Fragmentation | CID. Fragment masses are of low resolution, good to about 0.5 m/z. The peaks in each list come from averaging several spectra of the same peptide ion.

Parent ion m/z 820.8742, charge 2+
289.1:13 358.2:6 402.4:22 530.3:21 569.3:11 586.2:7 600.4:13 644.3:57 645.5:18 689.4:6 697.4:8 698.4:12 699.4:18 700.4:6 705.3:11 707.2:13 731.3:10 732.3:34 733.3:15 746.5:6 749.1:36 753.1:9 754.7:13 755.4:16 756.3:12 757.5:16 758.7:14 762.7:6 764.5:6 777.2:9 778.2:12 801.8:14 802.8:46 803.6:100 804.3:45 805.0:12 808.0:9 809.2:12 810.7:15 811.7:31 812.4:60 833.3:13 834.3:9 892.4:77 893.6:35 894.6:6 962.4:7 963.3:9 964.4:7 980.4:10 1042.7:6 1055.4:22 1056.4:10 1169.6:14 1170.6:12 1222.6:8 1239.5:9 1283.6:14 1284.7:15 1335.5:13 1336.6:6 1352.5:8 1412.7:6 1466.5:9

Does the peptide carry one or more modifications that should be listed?
No.

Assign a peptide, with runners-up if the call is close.
NNENNYTFNQLNR (confidence 99%)

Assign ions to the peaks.
289.1 y2, 358.2 b3, 530.3 y4, 569.3 b5-NH3, 586.2 b5, 644.3 y5, 645.5 y5 isotope, 731.3 b6-H2O, 732.3 b6-NH3, 733.3 b6-NH3 isotope, 749.1 b6, 811.7 p-H2O 2+, 833.3 b7-NH3, 834.3 b7-NH3 isotope, 892.4 y7, 893.6 y7 isotope, 980.4 b8-NH3, 1055.4 y8, 1056.4 y8 isotope, 1169.6 y9, 1170.6 y9 isotope, 1239.5 b10, 1283.6 y10, 1335.5 b11-NH3, 1336.6 b11-NH3 isotope, 1352.5 b11, 1412.7 y11, 1466.5 b12

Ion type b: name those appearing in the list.
b3, b5, b6, b10, b11 and b12.

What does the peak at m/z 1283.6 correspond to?
What appears at m/z 1283.6 is y10, namely the last 10 residues (NNYTFNQLNR), charge 1+.